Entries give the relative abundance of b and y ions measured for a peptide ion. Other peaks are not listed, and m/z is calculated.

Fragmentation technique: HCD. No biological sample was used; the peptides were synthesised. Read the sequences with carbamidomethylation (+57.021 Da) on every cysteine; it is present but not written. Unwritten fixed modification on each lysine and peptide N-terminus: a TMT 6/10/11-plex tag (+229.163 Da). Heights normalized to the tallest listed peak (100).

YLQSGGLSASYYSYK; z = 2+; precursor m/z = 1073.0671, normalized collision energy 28
<pre>
376.2757 [100] <y1>;
393.2336 [78] <b1>;
506.3176 [86] <b2>;
539.3391 [42] <y2>;
626.3711 [71] <y3>;
634.3762 [81] <b3>;
721.4082 [37] <b4>;
778.4297 [18] <b5>;
789.4344 [45] <y4>;
835.4511 [23] <b6>;
948.5352 [35] <b7>;
952.4977 [21] <y5>;
1035.5673 [18] <b8>;
1039.5298 [42] <y6>;
1106.6044 [13] <b9>;
1110.5669 [14] <y7>;
1197.5989 [35] <y8>;
1424.7260 [9] <y11>;
1511.7579 [15] <y12>;
1606.7950 [10] <b13>
</pre>

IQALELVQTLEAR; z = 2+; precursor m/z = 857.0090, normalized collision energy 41
<pre>
175.1190 [59] <y1>;
246.1561 [80] <y2>;
343.2543 [67] <b1>;
375.1987 [8] <y3>;
471.3128 [68] <b2>;
488.2827 [10] <y4>;
542.3500 [52] <b3>;
589.3304 [10] <y5>;
655.4340 [37] <b4>;
717.3890 [10] <y6>;
784.4766 [100] <b5>;
816.4574 [13] <y7>;
897.5607 [58] <b6>;
929.5414 [28] <y8>;
996.6291 [26] <b7>;
1058.5841 [15] <y9>;
1124.6876 [7] <b8>;
1171.6681 [15] <y10>;
1225.7354 [3] <b9>;
1242.7052 [20] <y11>;
1370.7638 [27] <y12>
</pre>

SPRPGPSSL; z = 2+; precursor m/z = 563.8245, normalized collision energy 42
<pre>
132.1019 [17] <y1>;
219.1339 [30] <y2>;
306.1660 [7] <y3>;
317.2022 [76] <b1>;
362.7188 [12] <b5 2+>;
403.2187 [33] <y4>;
411.2452 [8] <b6 2+>;
454.7612 [16] <b7 2+>;
460.2402 [14] <y5>;
498.2772 [30] <b8 2+>;
557.2930 [100] <y6>;
570.3561 [13] <b3>;
713.3940 [4] <y7>;
810.4468 [59] <y8>
</pre>

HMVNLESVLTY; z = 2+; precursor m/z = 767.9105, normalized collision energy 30
<pre>
182.0812 [17] <y1>;
283.1288 [50] <y2>;
367.2291 [8] <b1>;
396.2129 [6] <y3>;
412.7361 [50] <b5 2+>;
477.2574 [89] <b6 2+>;
498.2696 [11] <b2>;
520.7734 [100] <b7 2+>;
570.3077 [6] <b8 2+>;
597.3380 [17] <b3>;
677.3735 [6] <b10 2+>;
711.3809 [14] <b4>;
824.4650 [8] <b5>;
953.5076 [11] <b6>;
1040.5397 [11] <b7>;
1139.6080 [8] <b8>;
1252.6921 [3] <b9>
</pre>

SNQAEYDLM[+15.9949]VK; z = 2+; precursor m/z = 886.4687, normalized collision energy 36
<pre>
317.2022 [25] <b1>;
376.2757 [75] <y1>;
431.2452 [22] <b2>;
475.3441 [33] <y2>;
559.3038 [44] <b3>;
622.3796 [7] <y3>;
630.3409 [32] <b4>;
735.4636 [17] <y4>;
759.3834 [51] <b5>;
850.4905 [5] <y5>;
922.4468 [25] <b6>;
1013.5539 [6] <y6>;
1037.4738 [100] <b7>;
1142.5964 [5] <y7>;
1150.5577 [33] <b8>;
1213.6335 [6] <y8>;
1297.5931 [7] <b9>;
1396.6616 [5] <b10>
</pre>

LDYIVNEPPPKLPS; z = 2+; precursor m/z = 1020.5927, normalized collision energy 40
<pre>
203.1026 [4] <y2>;
343.2543 [16] <b1>;
458.2812 [100] <b2>;
621.3445 [57] <b3>;
673.4446 [3] <y4>;
710.4241 [1] <y11 2+>;
734.4286 [35] <b4>;
770.4974 [11] <y5>;
833.4970 [17] <b5>;
863.0030 [3] <b11 2+>;
867.5501 [16] <y6>;
919.5450 [3] <b12 2+>;
947.5400 [13] <b6>;
964.6029 [10] <y7>;
1076.5825 [12] <b7>;
1173.6353 [1] <b8>
</pre>

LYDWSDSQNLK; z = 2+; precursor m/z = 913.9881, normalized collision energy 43
<pre>
343.2543 [60] <b1>;
376.2757 [47] <y1>;
489.3598 [16] <y2>;
506.3176 [20] <b2>;
603.4027 [14] <y3>;
621.3445 [100] <b3>;
731.4613 [7] <y4>;
807.4238 [8] <b4>;
818.4933 [11] <y5>;
894.4559 [8] <b5>;
1009.4828 [15] <b6>;
1020.5523 [10] <y7>;
1096.5149 [5] <b7>
</pre>

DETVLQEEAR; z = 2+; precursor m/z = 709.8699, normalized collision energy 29
<pre>
175.1190 [67] <y1>;
246.1561 [89] <y2>;
345.1971 [67] <b1>;
375.1987 [44] <y3>;
474.2397 [44] <b2>;
575.2874 [11] <b3>;
632.2998 [11] <y5>;
674.3558 [89] <b4>;
745.3839 [22] <y6>;
787.4399 [78] <b5>;
844.4523 [11] <y7>;
915.4985 [56] <b6>;
945.5000 [67] <y8>;
1044.5410 [67] <b7>;
1074.5426 [56] <y9>;
1173.5836 [100] <b8>;
1244.6207 [44] <b9>
</pre>

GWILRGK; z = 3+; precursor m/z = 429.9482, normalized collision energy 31
<pre>
217.1522 [2] <y2 2+>;
287.1917 [14] <b1>;
295.2028 [5] <y3 2+>;
351.7448 [6] <y4 2+>;
376.2757 [16] <y1>;
408.2869 [5] <y5 2+>;
428.2737 [31] <b5 2+>;
433.2972 [100] <y2>;
456.7845 [3] <b6 2+>;
473.2710 [73] <b2>;
501.3265 [11] <y6 2+>;
586.3550 [99] <b3>;
589.3983 [2] <y3>;
699.4391 [20] <b4>
</pre>

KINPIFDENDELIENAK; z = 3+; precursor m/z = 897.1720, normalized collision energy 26
<pre>
294.2177 [2] <b1 2+>;
350.7597 [3] <b2 2+>;
376.2757 [25] <y1>;
402.2448 [2] <y5 2+>;
407.7812 [15] <b3 2+>;
447.3128 [20] <y2>;
456.3076 [4] <b4 2+>;
458.7869 [1] <y6 2+>;
512.8496 [50] <b5 2+>;
561.3558 [35] <y3>;
586.3838 [29] <b6 2+>;
643.8973 [48] <b7 2+>;
690.3984 [76] <y4>;
700.5121 [3] <b2>;
708.4186 [25] <b8 2+>;
765.4401 [18] <b9 2+>;
803.4824 [51] <y5>;
814.5551 [10] <b3>;
822.9535 [47] <b10 2+>;
887.4748 [100] <b11 2+>;
916.5665 [23] <y6>;
938.4805 [3] <y14 2+>;
944.0168 [94] <b12 2+>;
1000.5589 [49] <b13 2+>;
1024.6919 [4] <b5>;
1045.6091 [12] <y7>;
1065.0802 [22] <b14 2+>;
1122.1017 [9] <b15 2+>;
1157.6202 [6] <b16 2+>;
1160.6360 [4] <y8>;
1171.7604 [3] <b6>;
1274.6790 [4] <y9>;
1286.7872 [2] <b7>;
1403.7216 [4] <y10>;
1518.7485 [4] <y11>;
1665.8169 [2] <y12>
</pre>

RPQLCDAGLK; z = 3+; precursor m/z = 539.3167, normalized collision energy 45
<pre>
193.6393 [7] <b1 2+>;
242.1657 [8] <b2 2+>;
306.1950 [12] <b3 2+>;
362.7370 [4] <b4 2+>;
376.2757 [100] <y1>;
386.2713 [25] <b1>;
442.7523 [10] <b5 2+>;
483.3241 [46] <b2>;
489.3598 [23] <y2>;
500.2658 [88] <b6 2+>;
535.7844 [15] <b7 2+>;
546.3813 [64] <y3>;
564.2951 [24] <b8 2+>;
611.3827 [8] <b3>;
615.8394 [3] <y9 2+>;
617.4184 [48] <y4>;
620.8371 [3] <b9 2+>;
724.4667 [5] <b4>;
732.4453 [22] <y5>;
884.4974 [2] <b5>;
892.4760 [17] <y6>;
999.5243 [41] <b6>;
1005.5601 [6] <y7>;
1070.5614 [7] <b7>;
1127.5829 [18] <b8>;
1230.6714 [5] <y9>;
1240.6670 [3] <b9>
</pre>

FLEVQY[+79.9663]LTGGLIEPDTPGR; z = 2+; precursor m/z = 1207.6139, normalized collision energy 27
<pre>
175.1190 [8] <y1>;
232.1404 [2] <y2>;
329.1932 [31] <y3>;
377.2386 [19] <b1>;
430.2408 [90] <y4>;
490.3227 [20] <b2>;
545.2678 [3] <y5>;
619.3653 [33] <b3>;
642.3206 [100] <y6>;
718.4337 [23] <b4>;
771.3632 [30] <y7>;
846.4922 [14] <b5>;
884.4472 [12] <y8>;
997.5313 [4] <y9>;
1054.5527 [7] <y10>;
1089.5220 [13] <b6>;
1111.5742 [18] <y11>;
1202.6060 [14] <b7>;
1212.6219 [13] <y12>;
1303.6537 [8] <b8>;
1325.7059 [8] <y13>;
1360.6752 [4] <b9>;
1417.6967 [4] <b10>;
1530.7806 [9] <b11>;
1568.7356 [5] <y14>;
1643.8647 [19] <b12>;
1772.9073 [34] <b13>;
1795.8625 [7] <y16>;
1924.9052 [4] <y17>;
1984.9871 [11] <b15>
</pre>

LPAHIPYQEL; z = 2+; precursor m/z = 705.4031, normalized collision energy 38
<pre>
132.1019 [10] <y1>;
343.2543 [46] <b1>;
381.2472 [17] <b5 2+>;
429.7736 [4] <b6 2+>;
440.3070 [4] <b2>;
511.3441 [50] <b3>;
552.2664 [2] <y4>;
575.3345 [2] <b8 2+>;
639.8558 [1] <b9 2+>;
648.4031 [100] <b4>;
649.3192 [8] <y5>;
761.4871 [31] <b5>
</pre>

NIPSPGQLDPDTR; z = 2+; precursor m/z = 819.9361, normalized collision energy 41
<pre>
175.1190 [13] <y1>;
276.1666 [100] <y2>;
344.2131 [71] <b1>;
391.1936 [1] <y3>;
457.2972 [21] <b2>;
488.2463 [43] <y4>;
554.3500 [2] <b3>;
641.3820 [6] <b4>;
795.4562 [1] <b6>;
923.5148 [1] <b7>;
998.4902 [1] <y9>;
1151.6259 [1] <b9>;
1182.5750 [4] <y11>
</pre>